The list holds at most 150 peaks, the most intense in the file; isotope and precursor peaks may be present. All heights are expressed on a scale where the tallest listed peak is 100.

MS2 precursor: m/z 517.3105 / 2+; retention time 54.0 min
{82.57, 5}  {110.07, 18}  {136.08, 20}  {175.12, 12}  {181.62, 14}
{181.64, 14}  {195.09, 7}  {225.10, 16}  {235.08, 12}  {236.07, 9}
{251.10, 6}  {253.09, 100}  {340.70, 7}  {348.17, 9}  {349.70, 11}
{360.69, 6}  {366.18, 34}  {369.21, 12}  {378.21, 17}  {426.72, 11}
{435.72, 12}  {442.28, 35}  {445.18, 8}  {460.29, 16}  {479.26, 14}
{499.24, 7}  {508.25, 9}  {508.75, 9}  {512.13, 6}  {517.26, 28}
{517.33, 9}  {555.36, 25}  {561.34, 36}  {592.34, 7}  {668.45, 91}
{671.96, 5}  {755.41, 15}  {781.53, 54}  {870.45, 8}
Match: DHILIPVAR
Conf.: 99%
Could also be: none in contention
Mods: none
Molecular formula: C47H80N14O12
Theoretical neutral mass: 1032.6080 Da
Precursor mass error: -1.5 ppm
Explained intensity: 58%
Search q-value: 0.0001
Cleavage: one end was not made by the enzyme
Residues the ladder does not order: D1-H2, P6-A8
Matched peaks:
ion	m/z
imm(H)	110.07
y1	175.12
a2	225.10
b2-H2O	235.08
b2	253.09
b3-H2O	348.17
b3	366.18
y4	442.28
b4	479.26
y5	555.36
b5	592.34
y6	668.45
y7	781.53

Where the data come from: The sample under study is from Arabidopsis thaliana. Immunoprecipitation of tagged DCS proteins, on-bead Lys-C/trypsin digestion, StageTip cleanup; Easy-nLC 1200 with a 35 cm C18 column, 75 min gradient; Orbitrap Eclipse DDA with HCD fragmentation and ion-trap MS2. Sample conditions: genotype: DCS1 overexpression (YFP tag); treatment: immunoprecipitation bait DCS1 (YFP tag). The protein sample was treated with trypsin for digestion. Fragmentation: HCD.